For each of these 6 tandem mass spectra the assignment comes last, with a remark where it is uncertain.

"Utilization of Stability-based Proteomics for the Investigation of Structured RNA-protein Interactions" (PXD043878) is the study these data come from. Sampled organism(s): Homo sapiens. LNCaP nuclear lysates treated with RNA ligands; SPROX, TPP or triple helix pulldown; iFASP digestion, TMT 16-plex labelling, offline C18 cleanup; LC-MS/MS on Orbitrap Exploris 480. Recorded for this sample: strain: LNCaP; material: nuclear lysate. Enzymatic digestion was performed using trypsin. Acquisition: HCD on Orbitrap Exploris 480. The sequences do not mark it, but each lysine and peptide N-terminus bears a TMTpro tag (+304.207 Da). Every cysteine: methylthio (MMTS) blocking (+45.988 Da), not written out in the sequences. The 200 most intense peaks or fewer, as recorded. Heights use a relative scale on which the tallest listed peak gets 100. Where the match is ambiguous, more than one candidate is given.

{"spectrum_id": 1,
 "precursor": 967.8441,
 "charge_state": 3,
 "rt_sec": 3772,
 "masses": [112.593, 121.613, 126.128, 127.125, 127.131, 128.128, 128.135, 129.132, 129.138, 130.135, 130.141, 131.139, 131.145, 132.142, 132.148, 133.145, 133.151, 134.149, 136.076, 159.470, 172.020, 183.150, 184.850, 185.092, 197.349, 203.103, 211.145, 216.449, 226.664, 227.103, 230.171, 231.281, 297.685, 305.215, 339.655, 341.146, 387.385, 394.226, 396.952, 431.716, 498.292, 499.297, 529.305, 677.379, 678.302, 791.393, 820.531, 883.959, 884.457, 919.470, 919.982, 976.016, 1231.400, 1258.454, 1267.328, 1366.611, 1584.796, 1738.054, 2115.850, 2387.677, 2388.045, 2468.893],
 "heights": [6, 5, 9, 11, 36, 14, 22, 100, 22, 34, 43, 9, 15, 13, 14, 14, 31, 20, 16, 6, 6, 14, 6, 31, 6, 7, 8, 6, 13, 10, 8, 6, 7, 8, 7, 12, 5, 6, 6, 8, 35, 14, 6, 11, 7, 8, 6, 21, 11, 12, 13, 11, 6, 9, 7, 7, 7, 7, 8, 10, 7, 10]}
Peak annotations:
- y5, 498.292
- b2, 529.305
- b3, 678.302
- b3++, 339.655
- b4, 791.393
- b5++, 431.716
- b10++, 883.959
- b11++, 919.470
- b12++, 976.016
- int(PEN), 341.146
- int(EKD), 677.379
- intact tag, 305.215
- tag reporter, 126.128
- tag reporter, 127.125
- tag reporter, 127.131
- tag reporter, 128.128
- tag reporter, 128.135
- tag reporter, 129.132
- tag reporter, 129.138
- tag reporter, 130.135
- tag reporter, 130.141
- tag reporter, 131.139
- tag reporter, 131.145
- tag reporter, 132.142
- tag reporter, 132.148
- tag reporter, 133.145
- tag reporter, 133.151
- tag reporter, 134.149
- y5 isotope, 499.297
- b10++ isotope, 884.457
Peptide matches:
1) SHCIAEVEKDAIPENLPPLTA (prob. 0.90)

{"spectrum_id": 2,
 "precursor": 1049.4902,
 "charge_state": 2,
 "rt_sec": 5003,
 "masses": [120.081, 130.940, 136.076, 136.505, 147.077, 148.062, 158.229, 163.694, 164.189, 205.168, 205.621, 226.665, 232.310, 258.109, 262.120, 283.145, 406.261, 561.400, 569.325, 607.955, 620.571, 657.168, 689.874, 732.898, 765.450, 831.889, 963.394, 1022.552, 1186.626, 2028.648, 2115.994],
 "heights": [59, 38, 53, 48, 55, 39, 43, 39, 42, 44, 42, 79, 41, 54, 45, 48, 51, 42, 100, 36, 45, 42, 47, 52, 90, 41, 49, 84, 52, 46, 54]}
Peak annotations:
- y1, 147.077
- b1, 406.261
- b2, 569.325
- b4, 765.450
- b6, 1022.552
- imm F, 120.081
- imm Y, 136.076
Peptide matches:
1) TYPVQEYFLEDCIQ (prob. 0.80)
2) other (prob. 0.20)

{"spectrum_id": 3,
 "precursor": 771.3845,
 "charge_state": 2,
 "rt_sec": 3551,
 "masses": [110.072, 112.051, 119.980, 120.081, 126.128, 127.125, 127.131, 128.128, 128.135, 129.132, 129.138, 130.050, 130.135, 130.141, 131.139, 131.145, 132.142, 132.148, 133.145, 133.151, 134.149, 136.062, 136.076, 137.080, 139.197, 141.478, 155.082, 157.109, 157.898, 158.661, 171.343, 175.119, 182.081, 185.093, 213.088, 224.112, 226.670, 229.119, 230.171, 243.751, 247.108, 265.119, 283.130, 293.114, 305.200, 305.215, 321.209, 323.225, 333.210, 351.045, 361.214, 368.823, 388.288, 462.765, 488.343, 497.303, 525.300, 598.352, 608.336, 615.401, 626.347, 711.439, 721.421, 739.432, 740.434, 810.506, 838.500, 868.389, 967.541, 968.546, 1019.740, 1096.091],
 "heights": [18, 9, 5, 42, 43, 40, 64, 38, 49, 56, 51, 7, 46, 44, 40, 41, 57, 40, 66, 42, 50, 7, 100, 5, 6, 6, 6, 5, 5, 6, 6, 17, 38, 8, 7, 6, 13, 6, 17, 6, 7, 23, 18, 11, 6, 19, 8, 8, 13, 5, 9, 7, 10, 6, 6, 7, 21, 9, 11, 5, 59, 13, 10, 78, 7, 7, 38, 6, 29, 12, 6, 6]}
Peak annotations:
- y1, 182.081
- y2, 283.130
- b2, 525.300
- b3, 626.347
- b4, 739.432
- b5, 838.500
- b6, 967.541
- y2-H2O, 265.119
- b3-H2O, 608.336
- b4-H2O, 721.421
- a2, 497.303
- a3, 598.352
- a4, 711.439
- a5, 810.506
- int(VE), 229.119
- int(EY), 293.114
- imm Y, 136.076
- intact tag, 305.215
- tag reporter, 126.128
- tag reporter, 127.125
- tag reporter, 127.131
- tag reporter, 128.128
- tag reporter, 128.135
- tag reporter, 129.132
- tag reporter, 129.138
- tag reporter, 130.135
- tag reporter, 130.141
- tag reporter, 131.139
- tag reporter, 131.145
- tag reporter, 132.142
- tag reporter, 132.148
- tag reporter, 133.145
- tag reporter, 133.151
- tag reporter, 134.149
- imm Y isotope, 137.080
- b4 isotope, 740.434
- b6 isotope, 968.546
Peptide matches:
1) GYTLVEYETY (prob. 0.99)

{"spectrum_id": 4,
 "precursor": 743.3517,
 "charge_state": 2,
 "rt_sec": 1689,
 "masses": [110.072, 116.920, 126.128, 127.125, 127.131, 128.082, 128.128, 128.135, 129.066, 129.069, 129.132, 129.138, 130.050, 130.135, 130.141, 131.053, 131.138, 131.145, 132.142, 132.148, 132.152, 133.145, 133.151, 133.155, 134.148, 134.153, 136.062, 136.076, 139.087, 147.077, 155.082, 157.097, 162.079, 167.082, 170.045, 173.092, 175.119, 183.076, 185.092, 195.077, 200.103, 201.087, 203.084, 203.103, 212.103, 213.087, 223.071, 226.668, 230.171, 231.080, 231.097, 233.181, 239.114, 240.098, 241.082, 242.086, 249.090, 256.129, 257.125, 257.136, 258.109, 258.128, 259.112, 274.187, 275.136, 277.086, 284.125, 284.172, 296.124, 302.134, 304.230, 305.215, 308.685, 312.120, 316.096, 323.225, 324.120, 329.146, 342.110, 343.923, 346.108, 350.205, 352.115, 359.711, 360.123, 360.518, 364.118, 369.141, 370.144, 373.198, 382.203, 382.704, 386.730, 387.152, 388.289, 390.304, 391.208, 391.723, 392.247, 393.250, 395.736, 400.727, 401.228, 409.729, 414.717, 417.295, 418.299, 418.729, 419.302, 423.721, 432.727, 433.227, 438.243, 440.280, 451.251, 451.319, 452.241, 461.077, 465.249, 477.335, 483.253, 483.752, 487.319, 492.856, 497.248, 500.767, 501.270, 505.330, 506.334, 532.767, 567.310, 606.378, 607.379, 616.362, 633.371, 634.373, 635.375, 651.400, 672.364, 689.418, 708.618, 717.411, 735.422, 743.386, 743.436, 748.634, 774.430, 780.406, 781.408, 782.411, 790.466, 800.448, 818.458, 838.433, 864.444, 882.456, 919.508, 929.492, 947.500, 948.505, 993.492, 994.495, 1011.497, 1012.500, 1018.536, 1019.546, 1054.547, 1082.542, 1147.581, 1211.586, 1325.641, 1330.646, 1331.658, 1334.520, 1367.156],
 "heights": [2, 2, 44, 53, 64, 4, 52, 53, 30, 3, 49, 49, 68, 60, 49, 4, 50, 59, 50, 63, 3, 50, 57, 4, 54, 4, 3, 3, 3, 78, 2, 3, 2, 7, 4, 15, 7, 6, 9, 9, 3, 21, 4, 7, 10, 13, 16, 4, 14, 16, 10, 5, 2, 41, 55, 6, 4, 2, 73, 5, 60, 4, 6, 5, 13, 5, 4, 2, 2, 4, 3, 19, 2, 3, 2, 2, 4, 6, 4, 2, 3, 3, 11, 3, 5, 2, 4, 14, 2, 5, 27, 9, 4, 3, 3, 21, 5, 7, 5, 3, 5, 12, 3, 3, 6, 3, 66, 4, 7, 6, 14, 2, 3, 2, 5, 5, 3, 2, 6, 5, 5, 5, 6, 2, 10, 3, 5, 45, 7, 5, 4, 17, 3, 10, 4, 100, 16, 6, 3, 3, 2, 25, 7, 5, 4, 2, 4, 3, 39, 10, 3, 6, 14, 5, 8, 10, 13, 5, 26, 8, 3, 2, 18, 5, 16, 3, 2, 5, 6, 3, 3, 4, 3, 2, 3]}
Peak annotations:
- y1, 147.077
- y2, 275.136
- b1, 418.299
- b2, 505.330
- b3, 634.373
- b4, 781.408
- b5, 882.456
- b6, 1011.497
- b7, 1082.542
- b8, 1211.586
- y1-H2O, 129.066
- y2-H2O, 257.125
- y2-NH3, 258.109
- y3-NH3, 387.152
- b2-H2O, 487.319
- b3-H2O, 616.362
- b4-CH4SO, 717.411
- b5-CH4SO, 818.458
- b5-H2O, 864.444
- b6-CH4SO, 947.500
- b6-H2O, 993.492
- b7-CH4SO, 1018.536
- b8-CH4SO, 1147.581
- a1, 390.304
- a2, 477.335
- a3, 606.378
- a7, 1054.547
- int(EA-CO), 173.092
- int(EA-H2O), 183.076
- int(EA), 201.087
- int(TE-CO), 203.103
- int(TE-H2O), 213.087
- int(M[Oxidation]T-H2O), 231.080
- int(TE), 231.097
- int(M[Oxidation]T), 249.090
- int(EM[Oxidation]), 277.086
- int(TEA-H2O), 284.125
- int(TEA), 302.134
- int(AEQ), 329.146
- int(SEM[Oxidation]-H2O), 346.108
- int(SEM[Oxidation]), 364.118
- intact tag, 305.215
- tag reporter, 126.128
- tag reporter, 127.125
- tag reporter, 127.131
- tag reporter, 128.128
- tag reporter, 128.135
- tag reporter, 129.132
- tag reporter, 129.138
- tag reporter, 130.135
- tag reporter, 130.141
- tag reporter, 131.138
- tag reporter, 131.145
- tag reporter, 132.142
- tag reporter, 132.148
- tag reporter, 132.152
- tag reporter, 133.145
- tag reporter, 133.151
- tag reporter, 133.155
- tag reporter, 134.148
- tag reporter, 134.153
- y2-H2O isotope, 258.128
- y2-NH3 isotope, 259.112
- b1 isotope, 419.302
- b2 isotope, 506.334
- a3 isotope, 607.379
- b3 isotope, 635.375
- b4 isotope, 782.411
- b6-CH4SO isotope, 948.505
- b6-H2O isotope, 994.495
- b6 isotope, 1012.500
- b7-CH4SO isotope, 1019.546
Peptide matches:
1) LSEM[Oxidation]TEAEQQ (prob. 0.99)

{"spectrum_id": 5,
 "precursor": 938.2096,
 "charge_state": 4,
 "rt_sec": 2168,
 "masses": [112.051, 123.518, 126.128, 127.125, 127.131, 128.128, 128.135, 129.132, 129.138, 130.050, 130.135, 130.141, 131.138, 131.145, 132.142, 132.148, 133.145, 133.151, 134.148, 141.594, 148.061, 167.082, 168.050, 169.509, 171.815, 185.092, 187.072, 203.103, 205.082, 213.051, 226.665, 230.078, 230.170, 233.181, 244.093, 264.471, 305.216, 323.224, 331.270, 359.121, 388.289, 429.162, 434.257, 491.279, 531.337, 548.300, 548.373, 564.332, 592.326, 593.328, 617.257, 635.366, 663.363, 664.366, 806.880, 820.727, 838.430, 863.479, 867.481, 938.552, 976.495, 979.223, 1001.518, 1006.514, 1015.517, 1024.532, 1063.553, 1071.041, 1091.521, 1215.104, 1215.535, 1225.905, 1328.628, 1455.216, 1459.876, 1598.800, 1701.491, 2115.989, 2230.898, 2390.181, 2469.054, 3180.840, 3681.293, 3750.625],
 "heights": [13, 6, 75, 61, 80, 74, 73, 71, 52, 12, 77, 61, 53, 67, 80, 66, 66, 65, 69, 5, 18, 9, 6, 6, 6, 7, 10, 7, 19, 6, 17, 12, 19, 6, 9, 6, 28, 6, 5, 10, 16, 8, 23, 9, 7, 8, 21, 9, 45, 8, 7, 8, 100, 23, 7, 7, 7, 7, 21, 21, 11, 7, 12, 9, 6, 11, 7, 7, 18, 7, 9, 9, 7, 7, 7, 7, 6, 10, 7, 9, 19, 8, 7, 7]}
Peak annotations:
- y1, 148.061
- y2, 205.082
- b1, 434.257
- b2, 491.279
- b3, 592.326
- b4, 663.363
- b7, 976.495
- b8, 1091.521
- y1-H2O, 130.050
- y2-H2O, 187.072
- a3, 564.332
- a4, 635.366
- int(DNE), 359.121
- int(PSEN[Deamidated]), 429.162
- intact tag, 305.216
- tag reporter, 126.128
- tag reporter, 127.125
- tag reporter, 127.131
- tag reporter, 128.128
- tag reporter, 128.135
- tag reporter, 129.132
- tag reporter, 129.138
- tag reporter, 130.135
- tag reporter, 130.141
- tag reporter, 131.138
- tag reporter, 131.145
- tag reporter, 132.142
- tag reporter, 132.148
- tag reporter, 133.145
- tag reporter, 133.151
- tag reporter, 134.148
- b3 isotope, 593.328
- b4 isotope, 664.366
Peptide matches:
1) EGTAPSEN[Deamidated]GETKAEEAQKTESVDNEGE (prob. 0.85)
2) other (prob. 0.15)

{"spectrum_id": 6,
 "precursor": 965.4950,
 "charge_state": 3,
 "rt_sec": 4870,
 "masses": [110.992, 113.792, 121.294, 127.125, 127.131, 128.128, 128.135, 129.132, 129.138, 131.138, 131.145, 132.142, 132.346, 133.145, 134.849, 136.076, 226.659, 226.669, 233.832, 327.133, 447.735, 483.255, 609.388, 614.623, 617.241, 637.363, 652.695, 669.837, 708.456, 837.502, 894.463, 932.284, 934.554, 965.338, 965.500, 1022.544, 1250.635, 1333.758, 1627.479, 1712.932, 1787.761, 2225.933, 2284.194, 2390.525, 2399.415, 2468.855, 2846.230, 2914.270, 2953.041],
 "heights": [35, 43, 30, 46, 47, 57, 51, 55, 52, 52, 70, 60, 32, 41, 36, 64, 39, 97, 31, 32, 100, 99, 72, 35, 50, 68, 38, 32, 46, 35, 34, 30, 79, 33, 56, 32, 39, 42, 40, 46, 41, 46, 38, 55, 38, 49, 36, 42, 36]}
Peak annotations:
- y3, 609.388
- y4, 708.456
- y5, 837.502
- y6, 934.554
- b3, 637.363
- b5, 894.463
- b9, 1250.635
- p+++, 965.500
- imm Y, 136.076
- tag reporter, 127.125
- tag reporter, 127.131
- tag reporter, 128.128
- tag reporter, 128.135
- tag reporter, 129.132
- tag reporter, 129.138
- tag reporter, 131.138
- tag reporter, 131.145
- tag reporter, 132.142
- tag reporter, 133.145
Peptide matches:
1) NFAQEALGDVVYCSLPEVGTK (prob. 0.90)